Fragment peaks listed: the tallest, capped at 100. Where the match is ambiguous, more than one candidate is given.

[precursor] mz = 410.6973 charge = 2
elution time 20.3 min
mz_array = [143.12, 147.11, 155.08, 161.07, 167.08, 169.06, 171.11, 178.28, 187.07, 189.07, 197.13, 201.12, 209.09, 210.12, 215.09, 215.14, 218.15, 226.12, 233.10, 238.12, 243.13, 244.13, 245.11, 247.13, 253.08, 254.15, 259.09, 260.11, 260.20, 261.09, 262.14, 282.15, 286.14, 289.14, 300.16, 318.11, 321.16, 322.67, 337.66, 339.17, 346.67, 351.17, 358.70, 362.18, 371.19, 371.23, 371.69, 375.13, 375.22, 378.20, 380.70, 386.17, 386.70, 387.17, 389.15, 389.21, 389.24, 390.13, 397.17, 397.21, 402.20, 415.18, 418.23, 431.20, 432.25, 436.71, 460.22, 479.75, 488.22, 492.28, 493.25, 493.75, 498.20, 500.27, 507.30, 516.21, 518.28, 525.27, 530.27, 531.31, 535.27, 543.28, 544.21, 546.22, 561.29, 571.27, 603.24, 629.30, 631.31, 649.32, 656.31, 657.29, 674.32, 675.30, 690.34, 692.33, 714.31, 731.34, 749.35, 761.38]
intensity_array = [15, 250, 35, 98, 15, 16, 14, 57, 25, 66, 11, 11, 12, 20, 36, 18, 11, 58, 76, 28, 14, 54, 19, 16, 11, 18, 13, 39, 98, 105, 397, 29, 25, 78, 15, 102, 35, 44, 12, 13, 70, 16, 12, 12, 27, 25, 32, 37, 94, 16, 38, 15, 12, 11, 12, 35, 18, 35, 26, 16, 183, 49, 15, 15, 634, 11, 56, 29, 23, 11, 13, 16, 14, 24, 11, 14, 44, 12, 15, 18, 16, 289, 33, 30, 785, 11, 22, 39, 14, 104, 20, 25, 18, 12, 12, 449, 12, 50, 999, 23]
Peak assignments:
  147.11 y1 +K
  262.14 y2 +D
  375.22 y3 +L
  432.25 y4 +G
  561.29 y5 +E
  692.33 y6 +M
  346.67 y6++
  749.35 y7 +G
  260.11 b3 +AGM
  389.15 b4 +E
  244.13 y2-H2O
  245.11 y2-NH3
  543.28 y5-H2O
  674.32 y6-H2O
  675.30 y6-NH3
  337.66 y6-H2O++
  731.34 y7-H2O
  143.12 internal-GL-CO
  161.07 internal-GM-CO
  169.06 internal-EG-H2O
  171.11 internal-GL
  187.07 internal-EG
  189.07 internal-GM
  233.10 internal-ME-CO
  261.09 internal-ME
  282.15 internal-EGL-H2O
  286.14 internal-GLD
  300.16 internal-EGL
  318.11 internal-GME
  375.13 internal-GMEG
  415.18 internal-EGLD
  431.20 internal-MEGL
Best candidate: AGMEGLDK
How sure: 0.99
Could also be: none
Modifications: none; Elemental formula: C33H57N9O13S; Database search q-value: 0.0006; Measured neutral mass: 819.380 Da

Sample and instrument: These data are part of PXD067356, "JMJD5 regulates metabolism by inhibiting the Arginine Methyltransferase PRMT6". The study's record names Homo sapiens and Mus musculus. Enzyme: trypsin. Mass spectrometer Orbitrap Fusion Lumos, fragmentation HCD.